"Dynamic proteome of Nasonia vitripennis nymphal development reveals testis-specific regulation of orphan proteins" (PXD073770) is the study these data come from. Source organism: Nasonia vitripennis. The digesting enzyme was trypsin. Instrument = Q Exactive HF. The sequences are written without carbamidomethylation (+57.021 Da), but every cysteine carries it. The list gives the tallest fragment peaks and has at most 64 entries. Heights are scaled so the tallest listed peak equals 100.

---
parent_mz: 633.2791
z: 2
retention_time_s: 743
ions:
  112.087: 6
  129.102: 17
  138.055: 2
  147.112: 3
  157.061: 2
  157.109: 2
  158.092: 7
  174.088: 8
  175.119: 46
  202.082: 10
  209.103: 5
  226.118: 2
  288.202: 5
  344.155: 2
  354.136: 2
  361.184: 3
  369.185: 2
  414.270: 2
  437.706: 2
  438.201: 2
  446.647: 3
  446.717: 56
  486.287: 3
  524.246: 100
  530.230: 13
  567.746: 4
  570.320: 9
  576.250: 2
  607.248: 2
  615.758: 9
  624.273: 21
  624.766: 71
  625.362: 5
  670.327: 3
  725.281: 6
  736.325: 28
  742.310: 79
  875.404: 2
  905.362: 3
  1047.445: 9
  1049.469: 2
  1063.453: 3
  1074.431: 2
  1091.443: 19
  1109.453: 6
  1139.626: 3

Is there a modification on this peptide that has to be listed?
None.

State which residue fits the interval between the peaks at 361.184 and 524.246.
With a residue mass of 163.063, tyrosine (Y) matches the gap of 163.062.

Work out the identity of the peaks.
175.119 -> y1+ | 361.184 -> y3+ | 524.246 -> y4+ | 736.325 -> y6+ | 446.717 -> y7++ | 576.250 -> y10++ | 202.082 -> b2+ | 530.230 -> b5+ | 742.310 -> b7+ | 1091.443 -> b10+ | 157.109 -> y1-H2O+ | 158.092 -> y1-NH3+ | 344.155 -> y3-NH3+ | 875.404 -> y7-NH3+ | 438.201 -> y7-NH3++ | 1047.445 -> y9-NH3+ | 567.746 -> y10-NH3++ | 725.281 -> b7-NH3+ | 174.088 -> a2+ | 624.273 -> precursor-H2O++ | 624.766 -> precursor-NH3++ | 369.185 -> int. DRP | 112.087 -> immonium R-NH3

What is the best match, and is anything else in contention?
NSGDRPDYGER
Probability: 99%

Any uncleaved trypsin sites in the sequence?
No.

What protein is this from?
Hyaluronan/mRNA-binding protein domain-containing protein (A0A7M7TB10), residues 169 to 179 (shared; other genes: 5).